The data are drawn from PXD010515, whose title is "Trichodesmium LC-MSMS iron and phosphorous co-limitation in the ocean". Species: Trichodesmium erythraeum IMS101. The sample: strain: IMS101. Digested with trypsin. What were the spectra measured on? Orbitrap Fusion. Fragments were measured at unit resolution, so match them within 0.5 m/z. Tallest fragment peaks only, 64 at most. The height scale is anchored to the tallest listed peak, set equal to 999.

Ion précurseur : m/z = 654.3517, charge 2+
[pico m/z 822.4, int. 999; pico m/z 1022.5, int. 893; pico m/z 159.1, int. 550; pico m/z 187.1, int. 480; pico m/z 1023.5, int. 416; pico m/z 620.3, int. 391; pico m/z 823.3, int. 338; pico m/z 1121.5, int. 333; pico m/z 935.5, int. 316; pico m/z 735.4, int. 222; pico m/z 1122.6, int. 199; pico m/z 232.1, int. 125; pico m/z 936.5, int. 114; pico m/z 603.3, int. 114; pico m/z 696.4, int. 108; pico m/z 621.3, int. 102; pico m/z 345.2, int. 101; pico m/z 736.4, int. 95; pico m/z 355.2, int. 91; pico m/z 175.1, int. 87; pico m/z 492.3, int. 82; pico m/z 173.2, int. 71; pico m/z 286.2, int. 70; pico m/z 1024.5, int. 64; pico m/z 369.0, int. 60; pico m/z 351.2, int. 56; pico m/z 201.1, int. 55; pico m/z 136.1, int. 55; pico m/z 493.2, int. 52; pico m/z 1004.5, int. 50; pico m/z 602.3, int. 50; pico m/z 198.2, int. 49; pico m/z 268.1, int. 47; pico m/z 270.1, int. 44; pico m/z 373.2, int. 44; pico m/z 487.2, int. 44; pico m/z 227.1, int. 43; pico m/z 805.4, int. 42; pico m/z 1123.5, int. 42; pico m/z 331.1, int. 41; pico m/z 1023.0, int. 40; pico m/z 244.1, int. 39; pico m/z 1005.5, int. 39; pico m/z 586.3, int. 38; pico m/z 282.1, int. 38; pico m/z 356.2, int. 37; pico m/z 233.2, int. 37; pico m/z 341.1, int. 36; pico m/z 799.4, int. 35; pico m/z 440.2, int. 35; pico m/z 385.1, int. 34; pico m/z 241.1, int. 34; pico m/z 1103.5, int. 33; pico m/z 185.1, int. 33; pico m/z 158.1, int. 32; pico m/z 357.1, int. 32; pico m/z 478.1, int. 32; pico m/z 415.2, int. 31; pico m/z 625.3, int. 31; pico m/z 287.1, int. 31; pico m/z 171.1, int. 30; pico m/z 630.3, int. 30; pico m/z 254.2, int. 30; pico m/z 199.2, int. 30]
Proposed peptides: {"SVVSLSDQFLGR": 0.99}
Mods: none; Elemental formula: C57H94N16O19; Theoretical neutral mass: 1306.6881 Da; Error: +0.6 ppm; Explained intensity: 76%; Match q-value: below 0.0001; Protein match: Radical SAM (Tery_4389, Q10WJ6); Location: 270-281; Protein's organism: Trichodesmium erythraeum; Measured neutral mass: 1306.689 Da; Residues the ladder does not order: S1-V2
Ion assignments:
- 175.1: y_1
- 232.1: y_2
- 345.2: y_3
- 492.3: y_4
- 620.3: y_5
- 735.4: y_6
- 822.4: y_7
- 935.5: y_8
- 1022.5: y_9
- 1121.5: y_10
- 187.1: b_2
- 286.2: b_3
- 373.2: b_4
- 158.1: y_1-NH3
- 602.3: y_5-H2O
- 603.3: y_5-NH3
- 805.4: y_7-NH3
- 1004.5: y_9-H2O
- 1103.5: y_10-H2O
- 268.1: b_3-H2O
- 355.2: b_4-H2O
- 799.4: b_8-NH3
- 159.1: a_2
- 621.3: y_5 13C
- 736.4: y_6 13C
- 823.3: y_7 13C
- 936.5: y_8 13C
- 1122.6: y_10 13C